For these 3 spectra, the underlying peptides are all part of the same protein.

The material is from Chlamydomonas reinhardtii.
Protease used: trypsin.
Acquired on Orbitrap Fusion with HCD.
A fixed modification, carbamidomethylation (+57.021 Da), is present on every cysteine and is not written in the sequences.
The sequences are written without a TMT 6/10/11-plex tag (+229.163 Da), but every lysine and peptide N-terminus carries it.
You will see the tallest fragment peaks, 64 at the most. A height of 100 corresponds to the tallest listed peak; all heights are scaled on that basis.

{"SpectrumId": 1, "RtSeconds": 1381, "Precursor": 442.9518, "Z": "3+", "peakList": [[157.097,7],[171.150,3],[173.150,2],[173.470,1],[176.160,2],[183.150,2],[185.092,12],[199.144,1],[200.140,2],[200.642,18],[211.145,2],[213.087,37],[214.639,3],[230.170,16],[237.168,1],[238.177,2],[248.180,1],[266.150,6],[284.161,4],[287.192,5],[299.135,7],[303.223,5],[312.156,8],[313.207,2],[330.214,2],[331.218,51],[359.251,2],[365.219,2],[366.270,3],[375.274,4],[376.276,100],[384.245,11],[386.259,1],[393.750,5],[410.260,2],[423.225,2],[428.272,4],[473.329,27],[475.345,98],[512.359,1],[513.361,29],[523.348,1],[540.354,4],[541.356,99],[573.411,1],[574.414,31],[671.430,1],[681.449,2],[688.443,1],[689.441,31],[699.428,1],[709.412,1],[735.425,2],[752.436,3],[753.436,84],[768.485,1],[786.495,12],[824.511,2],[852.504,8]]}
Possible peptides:
  TPLPDVVK [confident]
Peak annotations:
376.276: y1
475.345: y2
238.177: y2++
574.414: y3
689.441: y4
786.495: y5
393.750: y5++
331.218: b1
428.272: b2
541.356: b3
753.436: b5
852.504: b6
359.251: y1-NH3
671.430: y4-H2O
768.485: y5-H2O
410.260: b2-H2O
523.348: b3-H2O
735.425: b5-H2O
303.223: a1
513.361: a3
824.511: a6
171.150: internal-VV-CO
183.150: internal-PL-CO
185.092: internal-PD-CO
199.144: internal-VV
211.145: internal-PL
213.087: internal-PD
312.156: internal-PDV
423.225: internal-PLPD
230.170: tag ion

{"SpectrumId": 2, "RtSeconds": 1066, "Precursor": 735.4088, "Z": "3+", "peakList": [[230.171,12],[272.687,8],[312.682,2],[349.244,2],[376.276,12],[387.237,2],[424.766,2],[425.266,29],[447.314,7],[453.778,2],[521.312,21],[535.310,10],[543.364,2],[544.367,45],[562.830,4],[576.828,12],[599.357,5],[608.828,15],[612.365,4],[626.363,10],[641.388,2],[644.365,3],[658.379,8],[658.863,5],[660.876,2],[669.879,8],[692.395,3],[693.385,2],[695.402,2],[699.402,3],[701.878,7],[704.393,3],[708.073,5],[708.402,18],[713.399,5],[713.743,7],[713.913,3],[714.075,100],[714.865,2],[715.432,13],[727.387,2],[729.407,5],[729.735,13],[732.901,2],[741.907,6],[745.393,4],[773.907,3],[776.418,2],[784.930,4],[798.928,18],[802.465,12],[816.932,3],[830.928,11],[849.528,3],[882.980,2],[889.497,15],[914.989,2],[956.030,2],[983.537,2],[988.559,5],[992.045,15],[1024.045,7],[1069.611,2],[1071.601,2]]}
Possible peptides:
  FKDGYM(+15.99)VSSGNPAK [confident]
Peak annotations:
376.276: y1
447.314: y2
544.367: y3
272.687: y3++
715.432: y5
802.465: y6
889.497: y7
988.559: y8
849.528: b3
425.266: b3++
453.778: b4++
1069.611: b5
535.310: b5++
608.828: b6++
701.878: b8++
745.393: b9++
773.907: b10++
830.928: b11++
641.388: y4-NH3
1071.601: y9-CH4SO
349.244: a1
714.075: prec-CH4SO+++
729.407: prec-H2O+++
729.735: prec-NH3+++
230.171: tag ion

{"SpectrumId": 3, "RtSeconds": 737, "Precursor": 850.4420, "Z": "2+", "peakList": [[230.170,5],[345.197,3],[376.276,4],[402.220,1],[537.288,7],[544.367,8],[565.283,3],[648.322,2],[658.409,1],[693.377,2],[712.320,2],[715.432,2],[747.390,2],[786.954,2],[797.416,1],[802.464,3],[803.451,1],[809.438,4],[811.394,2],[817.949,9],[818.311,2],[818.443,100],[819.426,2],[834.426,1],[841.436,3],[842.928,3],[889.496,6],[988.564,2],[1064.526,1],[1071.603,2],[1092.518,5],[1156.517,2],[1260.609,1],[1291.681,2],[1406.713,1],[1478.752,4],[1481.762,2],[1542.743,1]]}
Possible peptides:
  DGYM(+15.99)VSSGNPAK [confident]
Peak annotations:
376.276: y1
544.367: y3
658.409: y4
715.432: y5
802.464: y6
889.496: y7
988.564: y8
345.197: b1
402.220: b2
565.283: b3
712.320: b4
811.394: b5
1156.517: b9
1071.603: y9-CH4SO
1291.681: y11-CH4SO
648.322: b4-CH4SO
747.390: b5-CH4SO
834.426: b6-CH4SO
1092.518: b9-CH4SO
1260.609: b11-CH4SO
537.288: a3
818.443: prec-CH4SO++
841.436: prec-H2O++
230.170: tag ion

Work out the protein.
40S ribosomal protein S3 (CHLRE_02g102250v5, A0A2K3E2C7).

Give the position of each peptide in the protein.
FKDGYMVSSGNPAK (109-122), DGYMVSSGNPAK (111-122), TPLPDVVK (159-166).

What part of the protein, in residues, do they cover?
Coverage by residue: 22 of 187 (12%).